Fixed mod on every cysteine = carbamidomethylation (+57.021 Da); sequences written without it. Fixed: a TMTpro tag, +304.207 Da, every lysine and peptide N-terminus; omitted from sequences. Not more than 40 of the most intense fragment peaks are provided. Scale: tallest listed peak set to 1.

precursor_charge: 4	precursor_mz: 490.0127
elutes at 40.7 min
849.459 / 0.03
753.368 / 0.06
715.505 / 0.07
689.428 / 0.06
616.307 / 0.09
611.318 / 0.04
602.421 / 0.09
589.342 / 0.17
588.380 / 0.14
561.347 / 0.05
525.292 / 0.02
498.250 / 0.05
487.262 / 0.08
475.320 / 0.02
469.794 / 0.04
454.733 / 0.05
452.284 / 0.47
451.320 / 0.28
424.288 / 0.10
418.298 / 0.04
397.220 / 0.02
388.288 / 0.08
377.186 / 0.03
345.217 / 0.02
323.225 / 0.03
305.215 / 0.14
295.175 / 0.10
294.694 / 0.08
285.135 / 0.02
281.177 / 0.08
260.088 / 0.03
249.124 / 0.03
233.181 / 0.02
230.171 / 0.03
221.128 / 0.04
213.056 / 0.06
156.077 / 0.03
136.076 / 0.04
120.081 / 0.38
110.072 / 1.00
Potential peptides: {"FHFGDSLCTHK": "99%"}
Mods: only the fixed ones
Elemental formula: C76[13C]14H135N19[15N]4O23S
Monoisotopic mass: 1956.0173 Da
Error: +2.2 ppm
Intensity explained: 77%
Organism: Homo sapiens
Residues whose order the peaks leave open: none
Marked peaks:
immonium H 110.07
immonium F 120.08
int. GDS 260.09
int. HF 285.14
y2(2+) 294.69
b2(2+) 295.18
cleaved tag 305.22
y3(2+) 345.22
b4(2+) 397.22
a1 424.29
y1 451.32
b1 452.28
b5(2+) 454.73
b6(2+) 498.25
y6(2+) 525.29
a2 561.35
y2 588.38
b2 589.34
y8(2+) 611.32
y3 689.43
y4 849.46

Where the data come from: Species sampled: Homo sapiens. Sample details: material: cells; health: childhood B cell precursor acute lymphoblastic leukemia; extract: soluble protein after heat treatment; fraction: 55. Digestion was done with trypsin. The mass spectrometer used was Q Exactive HF, with HCD as the fragmentation method.